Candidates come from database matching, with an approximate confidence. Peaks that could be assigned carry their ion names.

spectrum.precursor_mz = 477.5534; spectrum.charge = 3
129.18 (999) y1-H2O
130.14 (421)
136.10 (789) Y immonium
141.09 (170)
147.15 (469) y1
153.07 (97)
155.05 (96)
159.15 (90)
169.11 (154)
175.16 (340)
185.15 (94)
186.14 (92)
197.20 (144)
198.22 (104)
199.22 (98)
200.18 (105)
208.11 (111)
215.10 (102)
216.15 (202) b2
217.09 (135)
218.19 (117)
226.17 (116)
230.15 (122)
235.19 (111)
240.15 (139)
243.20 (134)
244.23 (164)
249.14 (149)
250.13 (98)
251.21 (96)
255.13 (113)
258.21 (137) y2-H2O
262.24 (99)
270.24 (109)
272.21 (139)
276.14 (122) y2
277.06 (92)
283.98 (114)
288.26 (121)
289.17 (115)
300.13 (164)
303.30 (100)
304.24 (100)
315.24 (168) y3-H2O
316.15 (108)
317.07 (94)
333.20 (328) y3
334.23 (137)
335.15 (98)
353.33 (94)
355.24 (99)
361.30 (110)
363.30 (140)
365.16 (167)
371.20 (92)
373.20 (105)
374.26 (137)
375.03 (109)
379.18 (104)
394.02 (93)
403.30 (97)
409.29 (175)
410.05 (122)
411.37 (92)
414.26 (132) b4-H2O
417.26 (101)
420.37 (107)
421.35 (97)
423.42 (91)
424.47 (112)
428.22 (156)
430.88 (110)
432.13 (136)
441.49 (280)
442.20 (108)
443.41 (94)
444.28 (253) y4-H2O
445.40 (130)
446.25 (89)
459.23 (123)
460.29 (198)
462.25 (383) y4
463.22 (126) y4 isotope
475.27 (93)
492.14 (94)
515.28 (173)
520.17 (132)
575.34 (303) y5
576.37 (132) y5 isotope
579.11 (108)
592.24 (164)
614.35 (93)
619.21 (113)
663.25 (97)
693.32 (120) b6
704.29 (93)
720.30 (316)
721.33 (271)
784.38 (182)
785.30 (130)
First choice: SKSEM[+15.9949]NYIEGEK
Est. probability: 0.99
PTMs: oxidation on M5
Matched intensity: 30%
Backbone bonds with an ion: 7 of 11

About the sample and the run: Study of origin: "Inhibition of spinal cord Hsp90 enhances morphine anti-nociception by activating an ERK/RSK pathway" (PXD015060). Source species: Mus musculus. Instrument = Orbitrap Fusion Lumos. Fragments were measured at unit resolution, so match them within 0.5 m/z.